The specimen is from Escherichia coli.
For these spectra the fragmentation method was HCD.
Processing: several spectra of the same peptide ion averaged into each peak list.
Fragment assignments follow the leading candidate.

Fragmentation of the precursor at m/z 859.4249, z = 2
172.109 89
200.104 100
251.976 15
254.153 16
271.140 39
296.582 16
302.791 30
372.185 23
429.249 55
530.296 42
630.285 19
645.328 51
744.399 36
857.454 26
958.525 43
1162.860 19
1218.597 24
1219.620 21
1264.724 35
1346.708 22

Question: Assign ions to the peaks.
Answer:
a2+ 172.109
b2+ 200.104
b3+ 271.140
b4+ 372.185
y4+ 429.249
y5+ 530.296
y6+ 645.328
y7+ 744.399
y8+ 857.454
y9+ 958.525
y11+ 1218.597
y11+ isotope 1219.620
y12+ 1346.708

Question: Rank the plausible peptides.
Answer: [Carbamidomethyl]-AAATQEMTLVDTPNAK
Posterior probability: 0.99

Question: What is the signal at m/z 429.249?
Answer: m/z: 429.249 | Ion: y4+ | Description: the last 4 residues (PNAK), charge 1+

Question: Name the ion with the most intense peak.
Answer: Ion b2+ is the peak at m/z 200.104: the first 2 residues (AA), charge 1+.

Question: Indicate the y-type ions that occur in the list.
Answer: y4, y5, y6, y7, y8, y9, y11 and y12.

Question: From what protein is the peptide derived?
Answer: Proline--tRNA ligase (proS, P16659), residues 246 to 261.